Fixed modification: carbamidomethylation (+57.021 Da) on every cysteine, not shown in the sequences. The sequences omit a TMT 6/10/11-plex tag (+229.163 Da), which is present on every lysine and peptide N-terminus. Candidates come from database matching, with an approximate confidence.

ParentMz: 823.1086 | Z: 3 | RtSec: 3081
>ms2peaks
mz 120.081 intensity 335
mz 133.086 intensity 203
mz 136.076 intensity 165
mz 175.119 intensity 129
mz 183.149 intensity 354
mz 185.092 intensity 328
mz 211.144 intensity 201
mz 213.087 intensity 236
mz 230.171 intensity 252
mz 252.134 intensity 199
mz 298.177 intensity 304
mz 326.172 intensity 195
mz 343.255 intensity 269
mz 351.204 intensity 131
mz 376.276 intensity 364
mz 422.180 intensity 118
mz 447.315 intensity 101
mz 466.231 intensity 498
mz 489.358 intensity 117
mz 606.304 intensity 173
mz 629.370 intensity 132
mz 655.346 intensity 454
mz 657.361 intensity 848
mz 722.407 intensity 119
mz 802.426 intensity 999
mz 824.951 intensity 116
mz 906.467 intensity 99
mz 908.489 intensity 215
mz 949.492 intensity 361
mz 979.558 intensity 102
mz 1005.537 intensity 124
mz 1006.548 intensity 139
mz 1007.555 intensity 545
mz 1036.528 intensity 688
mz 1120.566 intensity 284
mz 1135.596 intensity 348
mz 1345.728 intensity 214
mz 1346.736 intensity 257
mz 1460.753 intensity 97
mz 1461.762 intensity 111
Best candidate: LPGCPPGVDPIVSFPVALSCR (confidence 99%)
PTMs: only the fixed ones | Chemical formula: C108[13C]4H180N27[15N]O30S2 | Calculated monoisotopic mass: 2466.2966 Da | Backbone bonds with an ion: 12 of 20 | Precursor neutral mass: 2466.304 Da | Stretches of unproven order: P2-C4, P5-G7, P10-I11, P15-V16, A17-L18, S19-C20
Fragment matches: 802.426 y_7; 657.361 b_4; 1036.528 y_9; 1007.555 b_8; 466.231 internal-PPGVD; 949.492 y_8; 183.149 internal-PI-28; 1135.596 y_10; 120.081 imm(F); 185.092 internal-DP-28; 343.255 b_1; 1346.736 y_12 M+1; 230.171 tag ion; 213.087 internal-DP; 908.489 b_7; 1345.728 y_12; 211.144 internal-PI; 252.134 internal-PPG; 326.172 internal-DPI; 606.304 y_5; 629.370 a_4; 351.204 internal-PPGV; 175.119 y_1; 422.180 y_3; 1461.762 y_13 M+1; 979.558 a_8; 1460.753 y_13

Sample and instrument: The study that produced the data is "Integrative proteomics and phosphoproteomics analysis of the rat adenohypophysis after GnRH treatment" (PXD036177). Taxonomy: Rattus norvegicus. Protease for the digest: trypsin. Instrument: Q Exactive HF, HCD.